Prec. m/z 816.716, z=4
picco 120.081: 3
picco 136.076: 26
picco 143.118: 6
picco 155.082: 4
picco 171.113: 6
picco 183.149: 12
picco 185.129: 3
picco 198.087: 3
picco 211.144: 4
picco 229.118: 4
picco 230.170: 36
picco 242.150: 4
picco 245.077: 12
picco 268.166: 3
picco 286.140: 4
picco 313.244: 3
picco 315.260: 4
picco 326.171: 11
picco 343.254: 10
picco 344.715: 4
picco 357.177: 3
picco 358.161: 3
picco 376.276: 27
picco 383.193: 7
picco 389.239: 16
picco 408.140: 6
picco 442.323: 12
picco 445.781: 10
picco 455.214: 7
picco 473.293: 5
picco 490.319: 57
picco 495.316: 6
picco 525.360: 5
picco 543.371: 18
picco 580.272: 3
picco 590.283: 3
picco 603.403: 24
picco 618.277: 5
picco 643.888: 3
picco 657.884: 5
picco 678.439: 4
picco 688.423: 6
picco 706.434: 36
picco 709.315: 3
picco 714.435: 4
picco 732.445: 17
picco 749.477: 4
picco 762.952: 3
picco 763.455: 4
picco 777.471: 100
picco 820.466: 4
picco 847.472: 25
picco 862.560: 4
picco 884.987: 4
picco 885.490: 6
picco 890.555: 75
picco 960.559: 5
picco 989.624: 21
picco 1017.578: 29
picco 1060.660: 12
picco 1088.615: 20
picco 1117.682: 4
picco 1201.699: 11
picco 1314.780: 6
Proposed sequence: (+229.16)-IVTYALVAGGTGPIDEYLLAGLDEINK(+229.16) (99%)
PTMs: a TMT 6/10/11-plex tag on the N-terminus and a TMT 6/10/11-plex tag on K27 | Chemical formula: C144[13C]8H245N31[15N]2O45 | Share of listed intensity explained: 90% | Neutral mass: 3262.835 Da | Order taken from the database: G10-Y17
Ion assignments: {"136.076": "Y immonium", "143.118": "internal-VA-CO", "155.082": "internal-GP", "171.113": "internal-VA", "183.149": "internal-PI-CO", "185.129": "internal-AL", "211.144": "internal-PI", "229.118": "internal-ID", "230.170": "tag ion", "242.150": "internal-LAG", "245.077": "internal-DE", "268.166": "internal-GPI", "286.140": "internal-GLD", "315.260": "a1", "326.171": "internal-PID", "343.254": "b1", "357.177": "internal-EIN", "358.161": "internal-IDE", "376.276": "y1", "383.193": "internal-GPID", "408.140": "internal-DEY", "442.323": "b2", "455.214": "internal-PIDE", "473.293": "y2-NH3", "490.319": "y2", "525.360": "b3-H2O", "543.371": "b3", "603.403": "y3", "618.277": "internal-PIDEY", "678.439": "a4", "688.423": "b4-H2O", "706.434": "b4", "714.435": "y4-H2O", "732.445": "y4", "749.477": "a5", "777.471": "b5", "847.472": "y5", "862.560": "a6", "890.555": "b6", "960.559": "y6", "989.624": "b7", "1017.578": "y7", "1060.660": "b8", "1088.615": "y8", "1117.682": "b9", "1201.699": "y9", "1314.780": "y10"}

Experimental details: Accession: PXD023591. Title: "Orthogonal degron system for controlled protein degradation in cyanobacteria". Biological source: Synechococcus elongatus PCC 7942 = FACHB-805. Conditions of this sample: strain: PCC 7942; method: TMT labelling, nanoLC-MS/MS Q Exactive HF-X, HCD DDA; mixed conditions: uninduced, 2 h induced, 4 h induced degron system (3 replicates each). Digestion: trypsin.